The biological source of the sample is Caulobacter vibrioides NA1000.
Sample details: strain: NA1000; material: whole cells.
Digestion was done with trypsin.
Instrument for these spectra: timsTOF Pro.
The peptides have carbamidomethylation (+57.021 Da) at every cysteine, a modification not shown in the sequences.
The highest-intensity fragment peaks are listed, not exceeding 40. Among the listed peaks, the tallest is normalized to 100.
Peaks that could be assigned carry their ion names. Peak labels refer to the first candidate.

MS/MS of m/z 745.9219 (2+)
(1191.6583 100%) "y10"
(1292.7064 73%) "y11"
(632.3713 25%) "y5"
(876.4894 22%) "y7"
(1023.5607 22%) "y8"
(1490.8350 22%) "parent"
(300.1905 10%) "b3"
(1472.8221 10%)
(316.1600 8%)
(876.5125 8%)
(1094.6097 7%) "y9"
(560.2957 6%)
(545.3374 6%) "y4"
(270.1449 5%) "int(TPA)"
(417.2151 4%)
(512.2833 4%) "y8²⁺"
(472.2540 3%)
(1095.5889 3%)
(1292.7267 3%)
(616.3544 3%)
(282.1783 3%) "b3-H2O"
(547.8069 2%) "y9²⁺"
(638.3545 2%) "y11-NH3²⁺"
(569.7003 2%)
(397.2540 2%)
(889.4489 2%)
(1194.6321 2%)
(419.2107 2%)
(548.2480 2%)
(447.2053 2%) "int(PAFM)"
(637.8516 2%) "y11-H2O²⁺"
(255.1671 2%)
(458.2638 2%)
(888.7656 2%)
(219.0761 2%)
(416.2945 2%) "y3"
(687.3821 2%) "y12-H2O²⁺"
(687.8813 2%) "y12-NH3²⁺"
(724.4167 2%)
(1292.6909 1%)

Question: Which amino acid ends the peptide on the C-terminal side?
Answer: That is arginine (R).

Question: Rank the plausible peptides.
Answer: VVTPAFMISELKR
Confidence: 99%

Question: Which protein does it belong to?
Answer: Flagellar biosynthetic protein FliP (fliP, Q45980), residues 186 to 198.

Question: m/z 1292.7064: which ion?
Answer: Identity of m/z 1292.7064: y11 - the last 11 residues (TPAFMISELKR), charge 1+.

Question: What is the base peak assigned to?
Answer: What appears at m/z 1191.6583 is y10, namely the last 10 residues (PAFMISELKR), charge 1+.